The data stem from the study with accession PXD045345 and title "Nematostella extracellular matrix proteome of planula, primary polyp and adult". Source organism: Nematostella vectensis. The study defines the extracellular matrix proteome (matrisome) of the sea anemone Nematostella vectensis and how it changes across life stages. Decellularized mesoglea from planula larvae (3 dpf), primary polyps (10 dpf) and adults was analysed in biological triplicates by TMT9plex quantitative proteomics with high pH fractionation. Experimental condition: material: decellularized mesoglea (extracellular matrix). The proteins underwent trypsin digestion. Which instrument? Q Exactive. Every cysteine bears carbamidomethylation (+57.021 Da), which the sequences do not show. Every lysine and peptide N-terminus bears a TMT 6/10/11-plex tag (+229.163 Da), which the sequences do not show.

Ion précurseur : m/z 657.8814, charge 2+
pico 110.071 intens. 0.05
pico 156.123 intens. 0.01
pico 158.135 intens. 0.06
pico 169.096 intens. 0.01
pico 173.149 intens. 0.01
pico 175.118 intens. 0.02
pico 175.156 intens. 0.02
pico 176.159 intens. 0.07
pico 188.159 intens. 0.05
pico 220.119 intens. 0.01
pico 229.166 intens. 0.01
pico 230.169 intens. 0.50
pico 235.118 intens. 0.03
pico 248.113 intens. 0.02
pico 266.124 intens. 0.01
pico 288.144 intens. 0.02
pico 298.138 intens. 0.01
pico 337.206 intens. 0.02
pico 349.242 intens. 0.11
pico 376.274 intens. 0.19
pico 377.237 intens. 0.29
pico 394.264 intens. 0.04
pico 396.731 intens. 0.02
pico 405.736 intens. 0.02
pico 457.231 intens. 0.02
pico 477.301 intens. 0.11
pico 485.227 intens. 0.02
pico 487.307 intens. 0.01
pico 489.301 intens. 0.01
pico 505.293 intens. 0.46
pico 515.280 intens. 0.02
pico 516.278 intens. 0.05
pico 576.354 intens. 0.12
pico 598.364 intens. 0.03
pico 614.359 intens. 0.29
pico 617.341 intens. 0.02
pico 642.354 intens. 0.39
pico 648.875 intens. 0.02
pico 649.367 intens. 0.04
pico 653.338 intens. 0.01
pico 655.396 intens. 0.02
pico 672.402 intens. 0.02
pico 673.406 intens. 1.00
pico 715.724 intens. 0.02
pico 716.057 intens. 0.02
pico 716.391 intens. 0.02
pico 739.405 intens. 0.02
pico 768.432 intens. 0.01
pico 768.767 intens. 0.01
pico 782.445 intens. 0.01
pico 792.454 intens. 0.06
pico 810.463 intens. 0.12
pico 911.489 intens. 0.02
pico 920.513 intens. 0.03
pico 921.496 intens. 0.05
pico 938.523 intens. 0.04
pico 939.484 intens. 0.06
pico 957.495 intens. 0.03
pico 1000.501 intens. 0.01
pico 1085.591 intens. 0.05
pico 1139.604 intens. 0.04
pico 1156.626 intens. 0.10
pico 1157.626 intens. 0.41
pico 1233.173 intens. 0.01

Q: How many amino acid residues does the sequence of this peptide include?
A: It contains 7 residues.

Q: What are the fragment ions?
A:
ion	m/z
H immonium	110.071
int(PA)	169.096
tag ion	230.169
int(HP)	235.118
int(QH)	266.124
int(PAE)	298.138
y4^2	337.206
a1	349.242
y1	376.274
b1	377.237
y5-18^2	396.731
y5^2	405.736
a2	477.301
y2-18	487.307
b2	505.293
y3	576.354
a3	614.359
b3	642.354
precursor-18^2	648.875
precursor-17^2	649.367
y4-18	655.396
y4	673.406
b4	739.405
y5-18	792.454
y5	810.463
a6	911.489
y6-18	920.513
y6	938.523
b6	939.484

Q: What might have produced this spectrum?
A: {"FQHPAEK": "fairly confident, 95%"}

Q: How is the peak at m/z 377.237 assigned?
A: The ion b1 accounts for m/z 377.237: the first residue (F), charge 1+.